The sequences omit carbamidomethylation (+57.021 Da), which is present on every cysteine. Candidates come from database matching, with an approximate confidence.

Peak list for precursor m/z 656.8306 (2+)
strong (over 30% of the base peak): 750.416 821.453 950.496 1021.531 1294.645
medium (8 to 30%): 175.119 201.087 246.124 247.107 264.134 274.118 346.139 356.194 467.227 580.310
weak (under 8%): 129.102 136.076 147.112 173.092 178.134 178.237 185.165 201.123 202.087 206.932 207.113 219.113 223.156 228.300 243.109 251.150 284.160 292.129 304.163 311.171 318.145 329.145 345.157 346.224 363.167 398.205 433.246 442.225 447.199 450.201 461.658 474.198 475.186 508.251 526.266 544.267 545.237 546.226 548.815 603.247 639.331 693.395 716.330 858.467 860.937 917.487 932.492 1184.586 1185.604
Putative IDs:
1) QYAEAGIIYER 0.99
PTMs: none; Calculated mass: 1311.6459 Da; Precursor error: +0.6 ppm; Matched intensity: 68%; Bonds covered: 10 of 10; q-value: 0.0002; From protein: Elongator complex protein 1 (LOC113503364, A0A7E5WLQ1); Residues: 958-968; Taxon: Trichoplusia ni
Interpreted peaks:
175.12: y1
304.16: y2
467.23: y3
580.31: y4
693.40: y5
750.42: y6
821.45: y7
950.50: y8
1021.53: y9
1184.59: y10
292.13: b2
363.17: b3
450.20: y3-NH3
932.49: y8-H2O
274.12: b2-H2O
345.16: b3-H2O
346.14: b3-NH3
474.20: b4-H2O
475.19: b4-NH3
545.24: b5-H2O
546.23: b5-NH3
603.25: b6-NH3
716.33: b7-NH3
264.13: a2
173.09: internal AE-CO
201.09: internal AE
329.15: internal AEAG
136.08: imm. Y

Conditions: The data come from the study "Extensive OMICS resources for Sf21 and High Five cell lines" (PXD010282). The study's record names Spodoptera frugiperda and Trichoplusia ni. The sample: strain: High Five; material: cells; extract: tryptic peptides, high pH reversed-phase prefractionated; method: MaxQuant Andromeda peak list, HCD FTMS. Enzyme used for proteolysis: trypsin. These are deconvoluted peaks, so an ion of higher charge, the precursor included, can appear at its 1+ m/z.